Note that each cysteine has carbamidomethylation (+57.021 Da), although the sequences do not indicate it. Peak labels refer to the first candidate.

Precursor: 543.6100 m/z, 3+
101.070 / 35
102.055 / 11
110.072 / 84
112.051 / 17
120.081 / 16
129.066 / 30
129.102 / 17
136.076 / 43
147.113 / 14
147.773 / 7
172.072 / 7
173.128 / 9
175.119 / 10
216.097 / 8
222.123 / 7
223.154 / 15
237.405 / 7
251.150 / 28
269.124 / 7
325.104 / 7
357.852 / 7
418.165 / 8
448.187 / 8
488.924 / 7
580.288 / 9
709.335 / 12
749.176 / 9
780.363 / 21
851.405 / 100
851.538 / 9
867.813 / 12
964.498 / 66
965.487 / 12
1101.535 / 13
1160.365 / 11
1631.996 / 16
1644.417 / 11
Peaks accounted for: 175.12 y1+, 580.29 y4+, 709.34 y5+, 780.36 y6+, 851.41 y7+, 964.50 y8+, 1101.54 y9+, 129.07 b2+, 101.07 a2+, 172.07 int. GN, 216.10 int. NT, 223.15 int. LH-CO, 251.15 int. LH, 102.06 imm(E), 110.07 imm(H), 136.08 imm(Y)
Leading candidate: AGNTALHIAAEQNYR, confident
Theoretical neutral mass: 1627.8067 Da
Backbone bonds with an ion: 8 of 14
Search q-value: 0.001

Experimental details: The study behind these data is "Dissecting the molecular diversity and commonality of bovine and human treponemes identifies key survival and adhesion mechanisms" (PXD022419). Sample details: organism: Treponema pedis; material: cell pellet. Digestion was done with trypsin. Recorded on Q Exactive.